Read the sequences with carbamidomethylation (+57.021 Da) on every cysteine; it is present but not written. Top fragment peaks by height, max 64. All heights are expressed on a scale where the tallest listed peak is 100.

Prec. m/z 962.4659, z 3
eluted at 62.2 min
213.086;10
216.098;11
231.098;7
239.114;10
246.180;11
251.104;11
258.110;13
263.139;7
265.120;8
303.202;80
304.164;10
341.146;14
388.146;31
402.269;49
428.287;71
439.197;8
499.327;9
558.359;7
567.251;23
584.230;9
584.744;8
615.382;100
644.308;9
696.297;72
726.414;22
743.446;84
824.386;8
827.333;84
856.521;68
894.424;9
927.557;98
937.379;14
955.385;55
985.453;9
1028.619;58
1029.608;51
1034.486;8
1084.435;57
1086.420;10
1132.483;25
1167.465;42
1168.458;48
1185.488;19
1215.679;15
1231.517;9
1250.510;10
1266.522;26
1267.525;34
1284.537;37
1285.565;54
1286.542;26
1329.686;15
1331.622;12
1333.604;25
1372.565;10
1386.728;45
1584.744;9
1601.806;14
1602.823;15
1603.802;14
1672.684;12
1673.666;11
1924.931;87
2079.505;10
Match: HTEAQEMQETVSQGDWTAIQGGVVGVK
Estimated confidence: confident
Close rivals: none close
Modified residues: none; Formula: C122H193N35O44S; Monoisotopic mass: 2884.3661 Da; Matched intensity: 68%; Bonds covered: 19 of 26; Species: Sordaria macrospora; Observed mass: 2884.376 Da; Order not shown by the fragments: H1-T2, E3-A4, S12-Q13, G14-W16, G22-V23, V26-K27
Annotation: 246.180 y2, 303.202 y3, 402.269 y4, 558.359 y6, 615.382 y7, 743.446 y8, 856.521 y9, 927.557 y10, 1028.619 y11, 1386.728 y14, 1601.806 y16, 239.114 b2, 439.197 b4, 567.251 b5, 696.297 b6, 827.333 b7, 955.385 b8, 1084.435 b9, 1185.488 b10, 1284.537 b11, 726.414 y8-NH3, 937.379 b8-H2O, 1167.465 b10-H2O, 1168.458 b10-NH3, 584.230 b10-H2O 2+, 1266.522 b11-H2O, 1267.525 b11-NH3, 213.086 internal-TE-H2O, 216.098 internal-SQ, 231.098 internal-TE, 258.110 internal-QE, 388.146 internal-SQGD, 1602.823 y16 iso1

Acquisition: Derived from Sordaria macrospora. The sample: strain: R19027 (wild type); genotype: wild type; genome: PRJNA391581; material: mycelium; time: 7 days; medium: BMM liquid medium; method: trypsin digestion, pH 8. Enzyme used for proteolysis: trypsin.